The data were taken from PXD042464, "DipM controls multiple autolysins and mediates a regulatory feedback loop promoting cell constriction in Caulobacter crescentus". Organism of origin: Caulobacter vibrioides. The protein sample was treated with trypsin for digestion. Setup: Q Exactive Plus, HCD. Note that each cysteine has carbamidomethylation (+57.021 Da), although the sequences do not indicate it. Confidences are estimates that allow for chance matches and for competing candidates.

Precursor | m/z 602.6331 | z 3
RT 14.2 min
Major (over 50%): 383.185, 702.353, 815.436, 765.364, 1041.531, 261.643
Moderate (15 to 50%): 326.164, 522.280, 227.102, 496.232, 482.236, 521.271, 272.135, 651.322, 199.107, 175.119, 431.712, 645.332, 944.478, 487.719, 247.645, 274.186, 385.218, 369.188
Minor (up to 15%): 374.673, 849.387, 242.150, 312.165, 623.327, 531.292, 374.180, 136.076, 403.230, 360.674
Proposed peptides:
  RDIHENPELGNQEVR	near certain, 99%
Modifications: none
Calculated monoisotopic mass: 1804.8816 Da
Precursor mass error: -2.3 ppm
Residues whose order the peaks leave open: R1-D2
Explained peaks: 175.119 -> y1+, 274.186 -> y2+, 403.230 -> y3+, 531.292 -> y4+, 645.332 -> y5+, 702.353 -> y6+, 815.436 -> y7+, 944.478 -> y8+, 1041.531 -> y9+, 521.271 -> y9++, 272.135 -> b2+, 385.218 -> b3+, 522.280 -> b4+, 261.643 -> b4++, 651.322 -> b5+, 326.164 -> b5++, 765.364 -> b6+, 383.185 -> b6++, 431.712 -> b7++, 496.232 -> b8++, 374.180 -> b6-H2O++, 374.673 -> b6-NH3++, 487.719 -> b8-NH3++, 623.327 -> a5+, 199.107 -> internal PE-CO, 227.102 -> internal PE